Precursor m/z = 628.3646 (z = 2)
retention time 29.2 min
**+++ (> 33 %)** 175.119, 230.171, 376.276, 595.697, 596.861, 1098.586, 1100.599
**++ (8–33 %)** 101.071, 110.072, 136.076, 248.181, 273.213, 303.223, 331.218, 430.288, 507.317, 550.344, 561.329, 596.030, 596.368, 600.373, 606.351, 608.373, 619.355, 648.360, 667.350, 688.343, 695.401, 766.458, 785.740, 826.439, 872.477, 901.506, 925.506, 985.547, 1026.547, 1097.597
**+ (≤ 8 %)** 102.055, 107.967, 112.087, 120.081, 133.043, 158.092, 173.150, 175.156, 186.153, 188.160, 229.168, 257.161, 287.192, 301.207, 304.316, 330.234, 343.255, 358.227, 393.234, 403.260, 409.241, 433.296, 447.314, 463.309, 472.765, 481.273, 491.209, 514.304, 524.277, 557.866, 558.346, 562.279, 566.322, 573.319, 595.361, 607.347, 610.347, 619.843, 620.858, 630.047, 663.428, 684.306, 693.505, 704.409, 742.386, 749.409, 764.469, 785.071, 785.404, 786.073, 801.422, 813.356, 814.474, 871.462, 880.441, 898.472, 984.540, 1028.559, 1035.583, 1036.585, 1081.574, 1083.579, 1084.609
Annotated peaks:
| m/z | ion |
|---|---|
| 376.28 | y1 +K(tmt) |
| 507.32 | y2 +M |
| 695.40 | y4 +ST |
| 826.44 | y5 +M |
| 925.51 | y6 +V |
| 331.22 | b1 +(tmt)-T |
| 430.29 | b2 +V |
| 561.33 | b3 +M |
| 648.36 | b4 +S |
| 749.41 | b5 +T |
| 880.44 | b6 +M |
| 303.22 | a1 |
| 619.36 | precursor-H2O++ |
| 230.17 | whole tag |
Proposed peptides:
1) (tmt)-TVMSTMK(tmt) (prob. 98%)
Mods: a TMT 6/10/11-plex tag on the N-terminus and a TMT 6/10/11-plex tag on K7 | Calculated mass: 1254.7082 Da | Bonds covered: 6 of 6 | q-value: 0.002 | Organism: Rattus norvegicus | Residues whose order the peaks leave open: none

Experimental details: Sample organism: Rattus norvegicus. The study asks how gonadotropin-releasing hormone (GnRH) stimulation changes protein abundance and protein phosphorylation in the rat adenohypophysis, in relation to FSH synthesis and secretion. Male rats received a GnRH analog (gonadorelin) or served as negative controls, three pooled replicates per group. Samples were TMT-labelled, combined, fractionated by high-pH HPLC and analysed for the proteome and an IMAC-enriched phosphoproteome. Conditions of this sample: material: adenohypophysis; multiplexed conditions: negative control and GnRH (gonadorelin) treated. The peptides come from proteins digested with trypsin. For these measurements the instrument was Q Exactive HF and fragmentation was done by HCD.